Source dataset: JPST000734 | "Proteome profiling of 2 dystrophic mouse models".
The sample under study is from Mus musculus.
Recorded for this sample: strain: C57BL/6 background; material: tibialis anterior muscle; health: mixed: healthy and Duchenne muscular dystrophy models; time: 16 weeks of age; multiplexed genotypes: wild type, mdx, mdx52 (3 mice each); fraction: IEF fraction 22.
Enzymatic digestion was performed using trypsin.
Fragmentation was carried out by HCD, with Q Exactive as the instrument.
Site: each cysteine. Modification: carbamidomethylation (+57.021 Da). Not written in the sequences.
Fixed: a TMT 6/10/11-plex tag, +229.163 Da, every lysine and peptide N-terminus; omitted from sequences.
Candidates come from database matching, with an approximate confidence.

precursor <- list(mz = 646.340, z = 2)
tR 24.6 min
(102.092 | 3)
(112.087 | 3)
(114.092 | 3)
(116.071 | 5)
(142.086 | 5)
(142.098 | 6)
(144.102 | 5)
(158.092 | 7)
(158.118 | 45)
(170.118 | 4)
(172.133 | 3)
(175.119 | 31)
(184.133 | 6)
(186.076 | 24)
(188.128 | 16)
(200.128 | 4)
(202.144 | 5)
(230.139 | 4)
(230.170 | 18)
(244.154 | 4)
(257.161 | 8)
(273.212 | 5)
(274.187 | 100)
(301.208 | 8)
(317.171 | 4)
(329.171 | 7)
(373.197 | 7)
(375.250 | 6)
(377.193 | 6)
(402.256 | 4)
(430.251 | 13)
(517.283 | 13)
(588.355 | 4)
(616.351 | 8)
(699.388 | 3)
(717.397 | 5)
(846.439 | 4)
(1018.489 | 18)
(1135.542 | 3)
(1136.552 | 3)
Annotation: y1 175.12, y2 274.19, b1 301.21, b2 430.25, b3 517.28, b4 616.35, b5 717.40, b6 846.44, b8 1018.49, y1-NH3 158.09, y2-NH3 257.16, b5-H2O 699.39, a1 273.21, a2 402.26, a4 588.36, Imm-R-NH3 112.09, intact tag 230.17
Sequence: AESVTEGDVR
Reliability: 99%
Alternatives: nothing close
Molecular formula: C50[13C]4H91N14[15N]O21
Monoisotopic mass: 1290.6618 Da
From protein: Dihydrolipoyllysine-residue succinyltransferase component of 2-oxoglutarate dehydrogenase complex, mitochondrial (Dlst, Q9D2G2)
Protein positions: 80-89
Precursor neutral mass: 1290.665 Da
Peptide ends: one end was not made by the enzyme
Stretches of unproven order: G7-D8